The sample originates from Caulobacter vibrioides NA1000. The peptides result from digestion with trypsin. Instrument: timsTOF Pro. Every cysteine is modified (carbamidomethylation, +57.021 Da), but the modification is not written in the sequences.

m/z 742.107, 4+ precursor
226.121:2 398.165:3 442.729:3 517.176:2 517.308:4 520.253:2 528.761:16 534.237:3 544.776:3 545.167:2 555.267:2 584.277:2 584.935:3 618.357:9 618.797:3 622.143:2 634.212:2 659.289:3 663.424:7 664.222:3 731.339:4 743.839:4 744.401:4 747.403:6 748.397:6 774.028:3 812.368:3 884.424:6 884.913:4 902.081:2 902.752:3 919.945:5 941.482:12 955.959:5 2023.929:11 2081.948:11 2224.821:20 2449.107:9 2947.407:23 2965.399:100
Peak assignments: 442.729 y8++, 517.308 y5, 555.267 y11-NH3++, 618.357 y6, 747.403 y7, 884.913 b16++, 941.482 y9, 955.959 b18++, 2081.948 b20, 2449.107 b23, 2965.399 prec
Possible sequences:
1. (ac)-SM(ox)NNVGRPTRPEAANDAANGHETLTGAR, fairly high, 90%
Theoretical neutral mass: 2964.3856 Da
Organism: Caulobacter vibrioides